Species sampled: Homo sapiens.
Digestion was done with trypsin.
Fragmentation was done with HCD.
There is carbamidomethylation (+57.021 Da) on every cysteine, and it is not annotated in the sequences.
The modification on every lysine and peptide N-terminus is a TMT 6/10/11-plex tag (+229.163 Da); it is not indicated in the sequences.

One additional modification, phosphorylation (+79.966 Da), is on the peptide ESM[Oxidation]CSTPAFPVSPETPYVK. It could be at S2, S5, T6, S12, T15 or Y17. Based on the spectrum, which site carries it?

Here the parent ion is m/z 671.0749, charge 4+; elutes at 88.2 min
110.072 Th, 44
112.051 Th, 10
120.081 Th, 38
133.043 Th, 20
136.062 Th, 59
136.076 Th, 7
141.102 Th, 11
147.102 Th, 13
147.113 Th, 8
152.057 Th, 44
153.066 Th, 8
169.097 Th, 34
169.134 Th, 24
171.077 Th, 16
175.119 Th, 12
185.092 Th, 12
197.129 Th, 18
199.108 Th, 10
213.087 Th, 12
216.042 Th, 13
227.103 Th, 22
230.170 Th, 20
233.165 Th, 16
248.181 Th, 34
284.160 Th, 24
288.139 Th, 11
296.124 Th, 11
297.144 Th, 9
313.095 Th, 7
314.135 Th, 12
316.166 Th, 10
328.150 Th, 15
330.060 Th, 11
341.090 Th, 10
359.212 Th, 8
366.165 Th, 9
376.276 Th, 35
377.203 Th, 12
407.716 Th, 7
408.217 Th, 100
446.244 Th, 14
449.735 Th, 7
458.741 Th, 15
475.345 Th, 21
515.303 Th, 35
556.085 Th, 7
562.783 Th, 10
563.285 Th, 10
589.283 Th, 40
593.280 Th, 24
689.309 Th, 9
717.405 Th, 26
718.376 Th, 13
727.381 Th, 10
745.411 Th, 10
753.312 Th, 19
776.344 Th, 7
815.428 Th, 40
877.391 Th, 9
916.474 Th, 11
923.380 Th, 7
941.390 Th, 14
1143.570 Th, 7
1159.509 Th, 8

y4++ at 408.217, y3 at 718.376 and y4 at 815.428: consistent with Y17, not with T15. y4++ at 408.217, y5++ at 458.741 and y4 at 815.428 will fit Y17 but will not fit S12. Y17, not T6, is consistent with y4++ at 408.217, y5++ at 458.741 and y4 at 815.428. Y17 is the site: ESM[Oxidation]CSTPAFPVSPETPY[Phospho]VK.

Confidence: 99%
Ion assignments: 120.081 = imm(F), 133.043 = imm(C(cam)), 136.076 = imm(Y), 216.042 = imm(Y(ph)), 230.170 = tag ion, 284.160 = PVS internal, 296.124 = SPE-H2O internal, 314.135 = SPE internal, 316.166 = PAF internal, 328.150 = PET internal, 359.212 = b1, 376.276 = y1, 408.217 = y4++, 446.244 = b2, 449.735 = y5-H2O++, 458.741 = y5++, 475.345 = y2, 562.783 = y7-H2O++, 563.285 = y7-H2O++ 13C, 593.280 = b3, 689.309 = b4-CH4SO, 718.376 = y3, 753.312 = b4, 776.344 = b5-CH4SO, 815.428 = y4, 877.391 = b6-CH4SO, 916.474 = y5, 923.380 = b6-H2O, 941.390 = b6